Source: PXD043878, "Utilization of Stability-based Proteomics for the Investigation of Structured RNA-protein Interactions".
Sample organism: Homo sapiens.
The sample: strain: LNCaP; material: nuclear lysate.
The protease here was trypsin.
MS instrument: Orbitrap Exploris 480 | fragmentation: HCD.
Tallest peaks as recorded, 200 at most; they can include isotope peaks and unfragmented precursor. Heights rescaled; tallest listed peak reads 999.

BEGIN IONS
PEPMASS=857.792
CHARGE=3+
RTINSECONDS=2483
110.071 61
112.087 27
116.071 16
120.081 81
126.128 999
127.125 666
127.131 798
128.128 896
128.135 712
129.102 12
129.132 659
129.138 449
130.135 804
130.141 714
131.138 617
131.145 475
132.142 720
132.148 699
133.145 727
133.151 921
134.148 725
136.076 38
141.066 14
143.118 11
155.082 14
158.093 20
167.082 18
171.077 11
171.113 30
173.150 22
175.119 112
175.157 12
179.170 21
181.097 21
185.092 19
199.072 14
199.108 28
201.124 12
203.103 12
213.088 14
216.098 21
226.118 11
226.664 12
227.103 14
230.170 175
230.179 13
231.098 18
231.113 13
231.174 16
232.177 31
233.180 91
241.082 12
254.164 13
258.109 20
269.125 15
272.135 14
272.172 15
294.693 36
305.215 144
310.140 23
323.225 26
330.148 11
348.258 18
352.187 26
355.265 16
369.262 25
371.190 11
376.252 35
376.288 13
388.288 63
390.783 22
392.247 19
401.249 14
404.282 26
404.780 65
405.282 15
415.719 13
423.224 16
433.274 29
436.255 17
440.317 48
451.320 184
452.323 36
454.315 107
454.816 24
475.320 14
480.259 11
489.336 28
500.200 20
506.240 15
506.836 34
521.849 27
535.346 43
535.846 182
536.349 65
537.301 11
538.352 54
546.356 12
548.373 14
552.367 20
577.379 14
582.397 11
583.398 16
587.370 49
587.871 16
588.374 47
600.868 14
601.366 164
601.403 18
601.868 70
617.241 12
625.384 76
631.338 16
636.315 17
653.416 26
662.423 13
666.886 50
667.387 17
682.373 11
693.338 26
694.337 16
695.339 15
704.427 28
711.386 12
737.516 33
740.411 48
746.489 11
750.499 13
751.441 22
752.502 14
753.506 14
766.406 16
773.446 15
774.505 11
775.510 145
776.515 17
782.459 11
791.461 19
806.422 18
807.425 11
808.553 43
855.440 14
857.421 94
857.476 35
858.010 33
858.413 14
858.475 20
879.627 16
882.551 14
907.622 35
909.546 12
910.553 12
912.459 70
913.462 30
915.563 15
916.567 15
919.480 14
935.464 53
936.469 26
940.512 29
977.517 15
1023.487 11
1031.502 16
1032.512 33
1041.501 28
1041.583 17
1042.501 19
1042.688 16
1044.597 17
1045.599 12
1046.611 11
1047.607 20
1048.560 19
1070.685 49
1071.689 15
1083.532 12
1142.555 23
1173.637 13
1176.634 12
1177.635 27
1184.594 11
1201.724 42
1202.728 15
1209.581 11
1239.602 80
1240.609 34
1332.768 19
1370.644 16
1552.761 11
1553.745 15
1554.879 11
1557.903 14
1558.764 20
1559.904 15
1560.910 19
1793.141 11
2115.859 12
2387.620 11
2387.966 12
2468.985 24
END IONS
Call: [+304.2071]-K[+304.2071]AVYMMPTEGDDSSK[+304.2071], 99%
Mods: a TMTpro tag on the N-terminus, a TMTpro tag on K1 and a TMTpro tag on K15
Theoretical neutral mass: 2570.3542 Da
Intensity explained: 80%
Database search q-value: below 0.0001
Organism: Homo sapiens
Explained peaks: 126.128 tag reporter, 127.125 tag reporter, 127.131 tag reporter, 128.128 tag reporter, 128.135 tag reporter, 129.132 tag reporter, 129.138 tag reporter, 130.135 tag reporter, 130.141 tag reporter, 131.138 tag reporter, 131.145 tag reporter, 132.142 tag reporter, 132.148 tag reporter, 133.145 tag reporter, 133.151 tag reporter, 134.148 tag reporter, 136.076 immonium Y, 305.215 intact tag, 330.148 int. MPT, 369.262 b(1)²⁺, 404.780 b(2)²⁺, 405.282 b(2)²⁺+i, 451.320 y(1), 452.323 y(1)+i, 454.315 b(3)²⁺, 454.816 b(3)²⁺+i, 500.200 int. PTEGD, 535.846 b(4)²⁺, 536.349 b(4)²⁺+i, 538.352 y(2), 601.366 b(5)²⁺, 601.868 b(5)²⁺+i, 625.384 y(3), 666.886 b(6)²⁺, 667.387 b(6)²⁺+i, 737.516 b(1), 740.411 y(4), 808.553 b(2), 855.440 y(5), 879.627 a(3), 907.622 b(3), 912.459 y(6), 913.462 y(6)+i, 1023.487 y(7)-H2O, 1041.501 y(7), 1042.501 y(7)+i, 1042.688 a(4), 1070.685 b(4), 1071.689 b(4)+i, 1142.555 y(8), 1201.724 b(5), 1202.728 b(5)+i, 1239.602 y(9), 1240.609 y(9)+i, 1332.768 b(6), 1370.644 y(10)